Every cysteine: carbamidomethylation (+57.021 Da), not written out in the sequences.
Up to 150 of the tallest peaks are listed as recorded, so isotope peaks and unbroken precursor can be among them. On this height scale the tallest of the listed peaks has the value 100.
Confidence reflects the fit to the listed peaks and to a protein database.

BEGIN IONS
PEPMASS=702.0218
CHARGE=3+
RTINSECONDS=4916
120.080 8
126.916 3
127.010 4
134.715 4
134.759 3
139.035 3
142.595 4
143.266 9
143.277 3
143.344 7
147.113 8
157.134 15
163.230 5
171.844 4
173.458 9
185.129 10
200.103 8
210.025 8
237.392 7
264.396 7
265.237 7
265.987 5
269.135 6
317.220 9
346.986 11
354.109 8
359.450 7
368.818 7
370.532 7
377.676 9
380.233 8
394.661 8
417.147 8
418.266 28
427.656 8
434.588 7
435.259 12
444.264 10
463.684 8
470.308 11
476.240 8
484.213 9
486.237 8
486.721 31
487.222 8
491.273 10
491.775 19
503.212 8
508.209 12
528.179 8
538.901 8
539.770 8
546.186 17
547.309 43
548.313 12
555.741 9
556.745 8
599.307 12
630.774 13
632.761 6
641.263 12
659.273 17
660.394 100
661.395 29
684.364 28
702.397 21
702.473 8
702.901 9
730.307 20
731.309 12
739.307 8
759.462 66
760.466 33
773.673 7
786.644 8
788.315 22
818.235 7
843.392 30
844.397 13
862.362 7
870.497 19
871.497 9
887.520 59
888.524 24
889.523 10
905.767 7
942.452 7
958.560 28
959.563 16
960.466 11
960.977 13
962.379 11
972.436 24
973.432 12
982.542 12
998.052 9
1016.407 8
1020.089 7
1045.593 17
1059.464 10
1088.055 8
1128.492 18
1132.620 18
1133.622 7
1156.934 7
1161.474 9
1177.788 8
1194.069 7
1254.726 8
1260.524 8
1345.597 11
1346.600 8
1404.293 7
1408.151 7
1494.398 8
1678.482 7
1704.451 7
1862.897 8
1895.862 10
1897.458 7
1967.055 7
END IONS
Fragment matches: 147.113: y1 +K | 317.220: y3 +GI | 418.266: y4 +T | 547.309: y5 +E | 660.394: y6 +L | 759.462: y7 +V | 380.233: y7++ | 887.520: y8 +Q | 444.264: y8++ | 958.560: y9 +A | 1045.593: y10 +S | 1132.620: y11 +S | 960.466: y18++ | 185.129: b2 +LA | 486.237: b5 +PGM[+15.9949] | 730.307: b7 +DE | 843.392: b8 +L | 972.436: b9 +E | 1059.464: b10 +S | 1345.597: b13 +SAQ | 870.497: y8-NH3 | 435.259: y8-H2O++ | 1128.492: b11-H2O | 157.134: a2 | 200.103: internal AQ | 417.147: internal PGM[+15.9949]D | 546.186: internal PGM[+15.9949]DE | 659.273: internal PGM[+15.9949]DEL | 548.313: y5 M+1 | 661.395: y6 M+1 | 731.309: b7 M+1 | 760.466: y7 M+1 | 844.397: b8 M+1 | 871.497: y8-NH3 M+1 | 888.524: y8 M+1 | 889.523: y8 M+2 | 959.563: y9 M+1 | 973.432: b9 M+1 | 1133.622: y11 M+1 | 1346.600: b13 M+1
Suggested sequence: LAPGM[+15.9949]DELESSAQVLETGIK
Confidence: 0.98
Mods: oxidation on M5; Elemental formula: C89H150N22O34S; Error: +1.4 ppm; Backbone bonds with an ion: 14 of 19; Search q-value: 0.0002; Source protein: ATP synthase subunit beta (atpD, Q3ZZT7); Taxon: Dehalococcoides mccartyi; Measured neutral mass: 2103.044 Da; Stretches of unproven order: L1-A2, P3-M5, D6-E7, G18-I19

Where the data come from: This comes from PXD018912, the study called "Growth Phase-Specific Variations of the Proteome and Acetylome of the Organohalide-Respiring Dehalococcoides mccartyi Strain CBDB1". Sample from Dehalococcoides mccartyi CBDB1. Experimental condition: strain: CBDB1; material: cells; medium: carbonate-buffered synthetic medium with acetate, hydrogen and 1,2,3-trichlorobenzene. The enzyme used for digestion was trypsin.